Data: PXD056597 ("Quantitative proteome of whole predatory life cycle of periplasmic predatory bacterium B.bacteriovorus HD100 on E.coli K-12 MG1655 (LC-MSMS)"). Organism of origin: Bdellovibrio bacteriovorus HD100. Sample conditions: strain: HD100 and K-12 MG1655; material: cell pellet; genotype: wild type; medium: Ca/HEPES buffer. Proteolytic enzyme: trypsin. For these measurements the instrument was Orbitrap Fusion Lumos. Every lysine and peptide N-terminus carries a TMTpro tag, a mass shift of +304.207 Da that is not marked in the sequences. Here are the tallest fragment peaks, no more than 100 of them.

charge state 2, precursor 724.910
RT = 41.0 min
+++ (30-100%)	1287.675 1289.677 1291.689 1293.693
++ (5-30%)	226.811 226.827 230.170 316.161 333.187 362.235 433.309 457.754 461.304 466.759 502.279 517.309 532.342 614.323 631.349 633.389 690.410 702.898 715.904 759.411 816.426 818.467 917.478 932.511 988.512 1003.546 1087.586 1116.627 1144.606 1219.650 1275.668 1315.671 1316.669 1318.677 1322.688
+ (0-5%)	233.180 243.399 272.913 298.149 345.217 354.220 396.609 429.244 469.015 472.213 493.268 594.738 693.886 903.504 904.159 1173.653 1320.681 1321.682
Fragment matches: y3 +GTR at 333.187; y5 +AL at 517.309; y6 +N at 631.349; y7 +Q at 759.411; y8 +G at 816.426; y9 +T at 917.478; y10 +A at 988.512; y11 +V at 1087.586; b1 +G at 362.235; b2 +V at 461.304; b3 +A at 532.342; b4 +T at 633.389; b5 +G at 690.410; b6 +Q at 818.467; b7 +N at 932.511; b8 +A at 1003.546; b9 +L at 1116.627; b10 +G at 1173.653; y3-NH3 at 316.161; y4-NH3 at 429.244; y6-NH3 at 614.323; a2 at 433.309; precursor-H2O 2+ at 715.904
Proposed peptide: GVATGQNALGTR [99%]
Elemental formula: C54[13C]7H106N18[15N]2O20
Share of listed intensity explained: 28%
Organism: Bdellovibrio bacteriovorus
Precursor neutral mass: 1447.805 Da
Order taken from the database: T11-R12